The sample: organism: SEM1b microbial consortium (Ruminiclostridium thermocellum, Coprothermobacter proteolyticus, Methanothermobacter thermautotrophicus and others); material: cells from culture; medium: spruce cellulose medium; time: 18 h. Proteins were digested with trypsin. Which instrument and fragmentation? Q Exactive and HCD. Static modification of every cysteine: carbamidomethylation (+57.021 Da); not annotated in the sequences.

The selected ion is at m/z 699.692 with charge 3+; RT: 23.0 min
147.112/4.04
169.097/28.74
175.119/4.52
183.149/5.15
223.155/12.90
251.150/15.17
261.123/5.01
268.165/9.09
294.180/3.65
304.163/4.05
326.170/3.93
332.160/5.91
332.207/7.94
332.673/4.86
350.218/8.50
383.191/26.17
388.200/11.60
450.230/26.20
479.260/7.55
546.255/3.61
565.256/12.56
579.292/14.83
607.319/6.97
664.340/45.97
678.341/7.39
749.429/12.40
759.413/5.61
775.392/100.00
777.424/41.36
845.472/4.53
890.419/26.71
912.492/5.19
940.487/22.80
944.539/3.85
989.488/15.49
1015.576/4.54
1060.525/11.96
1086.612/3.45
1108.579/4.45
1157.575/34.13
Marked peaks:
y1 +R	175.119
y4 +STS	450.230
y5 +D	565.256
y6 +L	678.341
y7 +P	775.392
y7^2	388.200
y8 +D	890.419
y9 +V	989.488
y10 +A	1060.525
y11 +P	1157.575
y11^2	579.292
b2 +HI	251.150
b3 +V	350.218
b4 +E	479.260
b5 +Q	607.319
b5^2	304.163
b6 +G	664.340
b6^2	332.673
b7 +I	777.424
b8 +Y	940.487
b10 +PA	1108.579
b3-18	332.207
b7-18	759.413
a2	223.155
a7	749.429
a8	912.492
int. PA	169.097
int. YP	261.123
int. PAV	268.165
int. DPL	326.170
int. YPA	332.160
int. PAVD	383.191
Match: HIVEQGIYPAVDPLDSTSR [confident, 99%]
Modified residues: none
Theoretical neutral mass: 2096.0538 Da
Explained intensity: 94%
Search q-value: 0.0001
Protein: ATP synthase subunit beta (atpD, A3DIM9)
Residues: 329-347
Species: Acetivibrio thermocellus
Order not shown by the fragments: H1-I2, S16-S18